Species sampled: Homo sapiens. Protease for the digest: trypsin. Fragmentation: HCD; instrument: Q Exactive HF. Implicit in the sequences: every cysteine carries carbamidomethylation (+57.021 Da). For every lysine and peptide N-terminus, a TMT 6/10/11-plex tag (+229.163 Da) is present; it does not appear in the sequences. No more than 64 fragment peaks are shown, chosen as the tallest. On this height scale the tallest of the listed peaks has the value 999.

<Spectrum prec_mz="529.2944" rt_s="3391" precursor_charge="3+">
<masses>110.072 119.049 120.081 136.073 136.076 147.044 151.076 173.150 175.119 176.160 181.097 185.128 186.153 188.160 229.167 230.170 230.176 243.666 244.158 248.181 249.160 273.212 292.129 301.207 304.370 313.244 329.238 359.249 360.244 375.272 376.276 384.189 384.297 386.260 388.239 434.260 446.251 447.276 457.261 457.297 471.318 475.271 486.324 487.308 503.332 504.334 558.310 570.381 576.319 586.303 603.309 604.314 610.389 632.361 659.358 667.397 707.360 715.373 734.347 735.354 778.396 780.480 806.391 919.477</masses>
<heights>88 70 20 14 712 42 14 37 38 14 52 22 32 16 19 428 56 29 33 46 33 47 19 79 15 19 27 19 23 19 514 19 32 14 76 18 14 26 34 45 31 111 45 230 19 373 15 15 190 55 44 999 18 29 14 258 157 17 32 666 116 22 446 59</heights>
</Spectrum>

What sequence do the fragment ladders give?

The neutral mass of the precursor (m/z 529.2944, 3+) is 1584.861 Da.

y ions: C-terminus first, starting mass water plus a proton (19.018):
y1 376.276: +357.258 = K(+229.16)
y2 504.334: +128.058 = Q
y3 667.397: +163.063 = Y
y4 780.480: +113.083 = L/I
From the last y ion to the intact peptide (MH+): 805.39 = an unresolved gap

b-ion series, N-terminus onward, starting at 1.007 (a proton):
b1 301.207: +300.200 = A with the terminal +229.16
b2 388.239: +87.032 = S
b3 475.271: +87.032 = S
b4 604.314: +129.043 = E
b5 735.354: +131.040 = M
b6 806.391: +71.037 = A
b7 919.477: +113.086 = L/I
The whole peptide (MH+ - H2O) lies 648.38 above the last b ion, matching an unresolved gap

The spectrum matches ASSEMALYQK, whose calculated mass is 1584.859 Da. The steps do not tell L from I, so the letters chosen there are not shown by the ladders.

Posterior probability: 0.99
Explained peaks:
b4+ 604.31
imm(Y) 136.08
b5+ 735.35
y1+ 376.28
b6+ 806.39
intact tag 230.17
y2+ 504.33
y3+ 667.40
y2-NH3+ 487.31
a4+ 576.32
a5+ 707.36
a6+ 778.40
b3+ 475.27
b1+ 301.21
b2+ 388.24
b7+ 919.48
b4-H2O+ 586.30
a1+ 273.21
y2-H2O+ 486.32
b3-H2O+ 457.26
y2-NH3++ 244.16
a3+ 447.28
a2+ 360.24
y4+ 780.48
int. AL 185.13
int. YQ 292.13
y1-NH3+ 359.25